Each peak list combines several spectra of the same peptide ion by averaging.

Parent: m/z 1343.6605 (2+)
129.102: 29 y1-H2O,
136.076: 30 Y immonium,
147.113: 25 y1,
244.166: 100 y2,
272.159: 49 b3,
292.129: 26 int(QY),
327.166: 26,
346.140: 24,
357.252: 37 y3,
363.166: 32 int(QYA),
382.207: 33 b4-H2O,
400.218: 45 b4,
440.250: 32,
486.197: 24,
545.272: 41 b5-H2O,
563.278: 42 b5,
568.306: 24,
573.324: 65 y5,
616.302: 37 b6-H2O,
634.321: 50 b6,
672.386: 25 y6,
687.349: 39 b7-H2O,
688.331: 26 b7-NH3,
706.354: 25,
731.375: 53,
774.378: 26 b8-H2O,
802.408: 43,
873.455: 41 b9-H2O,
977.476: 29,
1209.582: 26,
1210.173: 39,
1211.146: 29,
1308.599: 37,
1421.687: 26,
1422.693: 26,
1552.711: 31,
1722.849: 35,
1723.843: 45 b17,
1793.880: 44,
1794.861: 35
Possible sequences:
1) SALQYAASVAGLMITTE(ox)C(cam)MVTDLPK (good, 90%)
PTMs: oxidation on E17 and carbamidomethylation on C18
Chemical formula: C115H192N28O39S3
Theoretical neutral mass: 2685.3064 Da
Protein: Chaperonin GroEL (groEL, P0A6F5)
Protein positions: 502-526
Residues the ladder does not order: S1-L3, A7-E17, C18-M19, T21-D22

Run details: The biological material was derived from Escherichia coli. MS2 fragmentation method: HCD.